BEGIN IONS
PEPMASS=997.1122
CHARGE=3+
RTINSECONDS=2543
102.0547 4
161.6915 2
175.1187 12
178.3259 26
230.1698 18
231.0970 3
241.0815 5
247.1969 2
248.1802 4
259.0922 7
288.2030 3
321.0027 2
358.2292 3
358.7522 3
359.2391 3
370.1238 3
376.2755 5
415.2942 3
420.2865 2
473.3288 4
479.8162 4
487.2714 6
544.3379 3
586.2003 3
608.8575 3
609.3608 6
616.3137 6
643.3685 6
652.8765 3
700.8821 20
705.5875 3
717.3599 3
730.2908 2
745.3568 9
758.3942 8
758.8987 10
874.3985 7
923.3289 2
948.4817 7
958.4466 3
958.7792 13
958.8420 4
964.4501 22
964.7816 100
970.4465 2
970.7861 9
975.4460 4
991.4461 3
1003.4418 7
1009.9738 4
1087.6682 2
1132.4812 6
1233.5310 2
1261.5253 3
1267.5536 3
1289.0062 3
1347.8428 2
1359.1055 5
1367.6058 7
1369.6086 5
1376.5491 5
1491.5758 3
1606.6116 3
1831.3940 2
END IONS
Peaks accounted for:
m/z 964.4501: precursor-H3PO4^3
m/z 700.8821: y10-H3PO4^2
m/z 230.1698: whole tag
m/z 175.1187: y1
m/z 758.8987: y11-H3PO4^2 isotope
m/z 745.3568: b5
m/z 758.3942: y11-H3PO4^2
m/z 1003.4418: b7
m/z 874.3985: b6
m/z 643.3685: y9-H3PO4^2
m/z 487.2714: b3
m/z 616.3137: b4
m/z 1132.4812: b8
m/z 1359.1055: b20-H3PO4^2
m/z 1376.5491: b10
m/z 975.4460: a7
m/z 102.0547: E immonium
m/z 479.8162: y6^2
m/z 359.2391: y3
m/z 1606.6116: b12
m/z 288.2030: y2
m/z 1261.5253: b9
m/z 358.7522: y4^2
m/z 415.2942: y5^2
m/z 717.3599: a5
m/z 608.8575: y8^2
m/z 358.2292: b2
m/z 544.3379: y7^2
m/z 1491.5758: b11
m/z 1267.5536: y19-H3PO4^2
m/z 1087.6682: y7
m/z 1233.5310: a9
Sequences that fit:
#1 (tmt)-GAEEEEEEEDDDS(ph)EEEIK(tmt)AIR, firm
Formula: C113[13C]8H192N27[15N]2O56P
Monoisotopic mass: 2988.3014 Da
Bonds covered: 19 of 20
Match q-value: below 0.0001
Order not shown by the fragments: G1-A2

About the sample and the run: Sample source (organism): Mus musculus. Sample conditions: strain: C57BL/6J; material: quadriceps muscle; extract: TiO2 phosphopeptide enrichment (acetyl-lysine flow-through); sex: male; mixed groups: young, aged, aged + Corylin, pooled reference. Digested with trypsin. Instrument for these spectra: Orbitrap Fusion Lumos.